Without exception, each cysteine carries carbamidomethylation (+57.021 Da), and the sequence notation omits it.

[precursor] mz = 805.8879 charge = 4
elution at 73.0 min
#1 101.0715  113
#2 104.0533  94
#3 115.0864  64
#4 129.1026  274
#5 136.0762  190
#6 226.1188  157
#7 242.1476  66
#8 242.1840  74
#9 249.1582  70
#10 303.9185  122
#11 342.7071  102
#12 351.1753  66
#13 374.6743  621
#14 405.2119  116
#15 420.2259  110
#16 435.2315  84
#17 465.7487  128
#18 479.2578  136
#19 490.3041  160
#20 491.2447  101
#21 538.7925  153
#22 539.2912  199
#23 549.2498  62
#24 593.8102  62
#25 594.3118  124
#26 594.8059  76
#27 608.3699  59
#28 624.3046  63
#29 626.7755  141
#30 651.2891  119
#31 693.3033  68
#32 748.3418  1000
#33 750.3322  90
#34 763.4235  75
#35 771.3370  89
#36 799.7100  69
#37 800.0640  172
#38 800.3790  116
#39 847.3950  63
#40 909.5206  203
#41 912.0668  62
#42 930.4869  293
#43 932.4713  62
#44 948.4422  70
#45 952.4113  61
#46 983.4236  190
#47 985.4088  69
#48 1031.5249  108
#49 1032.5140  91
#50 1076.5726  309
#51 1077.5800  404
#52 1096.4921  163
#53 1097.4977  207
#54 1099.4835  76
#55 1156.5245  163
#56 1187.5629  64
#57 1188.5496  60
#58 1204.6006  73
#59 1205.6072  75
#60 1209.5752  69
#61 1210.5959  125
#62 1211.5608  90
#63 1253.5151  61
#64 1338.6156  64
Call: LKFTPPPQPQQCMEFDKEATVPCSATGR
Confidence: 0.90
PTMs: only the fixed ones; Molecular formula: C139H218N38O44S3; Calculated mass: 3219.5151 Da; Mass error: +2.3 ppm; Share of listed intensity explained: 35%; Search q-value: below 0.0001; Protein match: Inactive tyrosine-protein kinase 7 (Ptk7, Q8BKG3); Precursor neutral mass: 3219.522 Da; Order not shown by the fragments: L1-K2, F3-T4, P7-Q8, P9-A19, C23-R28
Ions assigned: 748.3418 -> y_7, 374.6743 -> y_7++, 909.5206 -> b_8, 1156.5245 -> y_20++, 490.3041 -> b_4, 651.2891 -> y_6, 101.0715 -> immonium Q, 420.2259 -> internal PPPQ, 342.7071 -> b_6++, 104.0533 -> immonium M, 771.3370 -> y_20+++, 1099.4835 -> y_19-NH3++, 242.1840 -> b_2, 948.4422 -> y_9, 1187.5629 -> b_20++, 847.3950 -> y_8
Looks chimeric with: KGGETSEMYLIQPDTSIKPYR, charge 3, m/z 805.08; its peaks: 435.2315 -> y_3, 1076.5726 -> y_9, 1096.4921 -> b_10, 1209.5752 -> b_11

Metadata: The origin of the sample is Mus musculus. Sample details: genotype: wild type; health: healthy. Peptides were produced with trypsin as the protease. Instrument: Q Exactive HF-X; fragmentation: HCD.